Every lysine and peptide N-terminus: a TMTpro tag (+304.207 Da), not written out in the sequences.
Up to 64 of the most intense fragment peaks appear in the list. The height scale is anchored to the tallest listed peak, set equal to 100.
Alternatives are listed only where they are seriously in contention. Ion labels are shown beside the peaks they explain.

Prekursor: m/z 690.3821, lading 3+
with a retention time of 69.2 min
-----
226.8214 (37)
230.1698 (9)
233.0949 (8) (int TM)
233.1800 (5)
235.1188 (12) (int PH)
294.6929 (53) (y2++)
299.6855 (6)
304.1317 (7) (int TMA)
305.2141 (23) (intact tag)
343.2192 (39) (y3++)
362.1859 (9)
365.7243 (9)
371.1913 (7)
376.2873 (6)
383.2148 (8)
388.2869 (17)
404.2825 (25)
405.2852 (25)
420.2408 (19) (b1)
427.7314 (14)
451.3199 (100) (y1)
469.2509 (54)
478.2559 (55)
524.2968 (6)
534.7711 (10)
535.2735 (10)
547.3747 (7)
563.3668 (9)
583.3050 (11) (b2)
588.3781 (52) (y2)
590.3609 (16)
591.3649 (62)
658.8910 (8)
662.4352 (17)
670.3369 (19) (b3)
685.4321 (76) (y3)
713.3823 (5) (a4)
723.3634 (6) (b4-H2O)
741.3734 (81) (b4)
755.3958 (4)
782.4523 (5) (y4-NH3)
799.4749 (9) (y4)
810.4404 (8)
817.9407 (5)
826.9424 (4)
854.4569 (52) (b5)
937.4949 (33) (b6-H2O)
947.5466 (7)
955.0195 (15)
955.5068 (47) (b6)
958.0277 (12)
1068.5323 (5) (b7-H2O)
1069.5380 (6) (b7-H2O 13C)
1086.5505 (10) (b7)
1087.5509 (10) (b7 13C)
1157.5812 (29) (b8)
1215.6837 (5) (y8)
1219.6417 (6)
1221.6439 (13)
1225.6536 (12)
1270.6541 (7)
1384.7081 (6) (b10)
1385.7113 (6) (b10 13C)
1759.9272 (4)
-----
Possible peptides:
#1 DYSAITMAINPHK 0.99
PTMs: only the fixed ones
Calculated monoisotopic mass: 2068.1272 Da
Error: -1.3 ppm
Matched intensity: 58%
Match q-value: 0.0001
Source protein: DUF4423 domain-containing protein (Bd2625, Q6MJZ1)
Residues: 197-209
Residues the ladder does not order: none

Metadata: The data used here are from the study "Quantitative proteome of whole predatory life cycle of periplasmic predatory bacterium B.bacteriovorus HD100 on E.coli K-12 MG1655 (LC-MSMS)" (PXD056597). Biological source: Bdellovibrio bacteriovorus HD100. Conditions of this sample: strain: HD100 and K-12 MG1655; material: cell pellet; genotype: wild type; medium: Ca/HEPES buffer. The proteins underwent trypsin digestion. Tandem mass spectra were obtained on Orbitrap Fusion Lumos.